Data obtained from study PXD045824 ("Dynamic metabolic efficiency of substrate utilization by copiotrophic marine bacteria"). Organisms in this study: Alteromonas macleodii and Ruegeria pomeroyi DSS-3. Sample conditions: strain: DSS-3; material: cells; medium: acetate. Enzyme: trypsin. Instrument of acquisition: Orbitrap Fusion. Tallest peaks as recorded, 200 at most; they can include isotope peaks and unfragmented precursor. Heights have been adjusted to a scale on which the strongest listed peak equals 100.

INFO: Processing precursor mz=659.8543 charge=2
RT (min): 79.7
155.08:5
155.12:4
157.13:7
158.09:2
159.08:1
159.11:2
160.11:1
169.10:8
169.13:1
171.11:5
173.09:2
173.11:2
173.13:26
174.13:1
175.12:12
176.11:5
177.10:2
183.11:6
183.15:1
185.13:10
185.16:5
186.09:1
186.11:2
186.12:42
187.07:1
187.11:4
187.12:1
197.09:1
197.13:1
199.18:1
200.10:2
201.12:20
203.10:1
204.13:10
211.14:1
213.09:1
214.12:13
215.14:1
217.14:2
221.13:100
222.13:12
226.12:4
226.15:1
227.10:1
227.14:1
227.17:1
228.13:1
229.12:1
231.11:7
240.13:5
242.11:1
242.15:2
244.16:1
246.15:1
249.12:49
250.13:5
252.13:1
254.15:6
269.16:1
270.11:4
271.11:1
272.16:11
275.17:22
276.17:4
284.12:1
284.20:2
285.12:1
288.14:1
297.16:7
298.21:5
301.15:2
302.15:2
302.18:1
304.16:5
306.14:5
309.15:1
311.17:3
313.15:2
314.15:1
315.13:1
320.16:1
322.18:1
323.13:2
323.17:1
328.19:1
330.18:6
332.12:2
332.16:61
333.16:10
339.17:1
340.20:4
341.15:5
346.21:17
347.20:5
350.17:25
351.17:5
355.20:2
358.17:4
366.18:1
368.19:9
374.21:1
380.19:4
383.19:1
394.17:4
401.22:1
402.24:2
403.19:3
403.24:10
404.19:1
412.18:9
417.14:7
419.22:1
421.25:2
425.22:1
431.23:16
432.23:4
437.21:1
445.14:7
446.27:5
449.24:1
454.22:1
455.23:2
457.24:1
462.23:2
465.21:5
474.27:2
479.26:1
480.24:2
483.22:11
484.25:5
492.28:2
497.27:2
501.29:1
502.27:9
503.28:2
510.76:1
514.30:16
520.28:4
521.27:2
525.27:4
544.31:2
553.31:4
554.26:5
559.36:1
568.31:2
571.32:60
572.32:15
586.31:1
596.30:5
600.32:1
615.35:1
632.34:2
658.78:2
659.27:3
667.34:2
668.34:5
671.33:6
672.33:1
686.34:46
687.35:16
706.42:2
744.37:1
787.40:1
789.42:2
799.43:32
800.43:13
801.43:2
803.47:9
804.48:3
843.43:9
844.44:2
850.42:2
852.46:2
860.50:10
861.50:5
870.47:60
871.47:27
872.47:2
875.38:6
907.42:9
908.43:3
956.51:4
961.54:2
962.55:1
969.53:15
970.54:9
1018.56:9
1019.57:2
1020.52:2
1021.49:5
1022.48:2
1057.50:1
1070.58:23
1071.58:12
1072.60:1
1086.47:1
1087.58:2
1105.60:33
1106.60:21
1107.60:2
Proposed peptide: TFTVAIDGPAAAGK (confident)
Formula: C59H95N15O19; Precursor error: +0.9 ppm; Explained intensity: 68%; Cleavages seen: 10 of 13; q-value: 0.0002; Protein: Cytidylate kinase (cmk, Q5LLM6); Residues: 2-15; Species: Ruegeria pomeroyi; Residues the ladder does not order: T1-F2, P9-A10, G13-K14
Ion assignments: 155.08 int. GP; 157.13 int. AI-CO; 169.10 int. PA; 171.11 int. VA; 173.13 int. TV-CO; 174.13 int. TV-CO iso1; 183.11 int. TV-H2O; 185.13 int. AI; 186.12 y2-H2O; 187.11 y2-NH3; 187.12 y2-H2O iso1; 200.10 int. AAG; 201.12 int. TV; 204.13 y2; 221.13 a2; 222.13 a2 iso1; 226.12 int. GPA; 229.12 int. ID; 231.11 b2-H2O; 240.13 int. PAA; 249.12 b2; 250.13 b2 iso1; 254.15 int. TVA-H2O; 270.11 int. DGP; 272.16 int. TVA; 275.17 y3; 284.20 int. VAI; 297.16 int. GPAA; 311.17 int. PAAA; 322.18 a3; 332.16 b3-H2O; 333.16 b3-H2O iso1; 341.15 int. DGPA; 346.21 y4; 350.17 b3; 351.17 b3 iso1; 368.19 int. PAAAG; 383.19 int. IDGP; 421.25 a4; 431.23 b4-H2O; 432.23 b4-H2O iso1; 449.24 b4; 492.28 a5; 497.27 y6-NH3; 502.27 b5-H2O; 514.30 y6; 520.28 b5; 521.27 b5 iso1; 571.32 y7; 572.32 y7 iso1; 600.32 y13-H2O^2; 615.35 b6-H2O; 668.34 y8-H2O; 686.34 y8; 687.35 y8 iso1; 787.40 b8-H2O; 799.43 y9; 800.43 y9 iso1; 801.43 y9 iso2; 852.46 y10-H2O; 870.47 y10; 871.47 y10 iso1; 872.47 y10 iso2; 969.53 y11; 970.54 y11 iso1; 1070.58 y12; 1071.58 y12 iso1
Probable co-eluting peptide: NVSGTGPFIVTAR (2+), giving 175.12 y1; 214.12 b2; 246.15 y2; 301.15 b3; 347.20 y3; 358.17 b4; 446.27 y4; 559.36 y5; 803.47 y7; 860.50 y8; 961.54 y9; 1018.56 y10; 1105.60 y11